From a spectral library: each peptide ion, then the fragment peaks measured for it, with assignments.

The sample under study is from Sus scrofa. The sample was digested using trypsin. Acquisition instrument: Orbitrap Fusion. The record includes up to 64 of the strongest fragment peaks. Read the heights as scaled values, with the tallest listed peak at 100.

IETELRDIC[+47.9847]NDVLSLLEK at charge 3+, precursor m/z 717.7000
173.46 (6)
173.50 (26)
173.51 (6)
201.12 (4) = internal-LS
215.14 (52) = a2
231.10 (4) = internal-ET
243.13 (45) = b2
258.15 (11) = y2-H2O
276.16 (18) = y2
296.20 (4) = internal-LSL-H2O
314.21 (5) = internal-LSL
326.17 (4) = b3-H2O
344.18 (8) = b3
381.07 (7) = internal-C[+47.9847]ND
385.22 (5) = internal-LRD
389.24 (28) = y3
420.22 (3) = b7-H2O 2+
429.22 (8) = b7 2+
443.25 (4) = internal-SLLE
462.76 (4)
471.77 (13)
473.22 (4) = b4
476.76 (9) = b8-H2O 2+
480.14 (4) = internal-C[+47.9847]NDV
485.76 (6) = b8 2+
498.29 (9)
498.78 (4)
500.28 (11) = internal-TELR
502.32 (20) = y4
568.29 (5)
571.35 (3) = y5-H2O
589.36 (66) = y5
599.34 (4)
615.31 (11)
629.32 (4)
684.43 (4) = y6-H2O
700.40 (6)
702.44 (100) = y6
728.39 (28)
742.41 (15) = b6
744.35 (4)
765.29 (5)
771.43 (12)
797.42 (5)
801.51 (29) = y7
839.43 (9) = b7-H2O
857.44 (33) = b7
911.47 (3)
916.53 (32) = y8
970.52 (24) = b8
972.52 (4)
977.42 (3)
978.47 (3)
993.42 (4)
1013.56 (12) = y9-NH3
1030.58 (27) = y9
1039.55 (4)
1041.55 (3)
1108.46 (6)
1164.53 (5)
1181.56 (13) = y10
1350.57 (9)
1351.59 (5)
1449.63 (3)
Confidence in the match: high

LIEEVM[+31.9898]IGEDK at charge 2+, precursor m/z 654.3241
120.08 (15)
129.10 (11) = y1-H2O
130.09 (6) = y1-NH3
136.08 (6)
147.11 (8) = y1
157.14 (11)
175.12 (9)
185.13 (12)
187.11 (12)
199.18 (100) = a2
212.07 (6)
215.14 (6) = internal-IE-CO
227.18 (28) = b2
233.17 (6)
243.14 (8) = internal-IE
249.13 (5) = internal-M[+31.9898]I-CO
259.10 (4) = internal-EE
261.16 (5)
262.14 (10) = y2
263.11 (6) = internal-VM[+31.9898]
277.12 (4) = internal-M[+31.9898]I
288.12 (4)
312.16 (3)
340.16 (6)
356.22 (5) = b3
373.18 (4) = y3-H2O
375.10 (5)
391.19 (5) = y3
395.20 (4)
433.19 (4)
448.21 (32) = y4
466.74 (5)
478.72 (4)
485.27 (3) = b4
503.19 (9)
521.20 (7) = internal-EEVM[+31.9898]
534.24 (12)
561.30 (22) = y5
562.29 (3)
659.31 (3)
682.32 (4)
683.33 (5)
688.79 (7)
699.38 (4)
724.33 (34) = y6
784.38 (4)
796.36 (4)
823.40 (30) = y7
836.45 (5)
888.89 (5)
889.38 (4)
931.45 (7)
932.46 (10)
934.43 (9) = y8-H2O
952.44 (32) = y8
954.37 (8)
956.42 (4)
1022.53 (10)
1063.48 (18) = y9-H2O
1081.48 (94) = y9
1091.43 (9)
1092.49 (4)
1194.57 (10) = y10
1220.48 (6)
Confidence in the match: high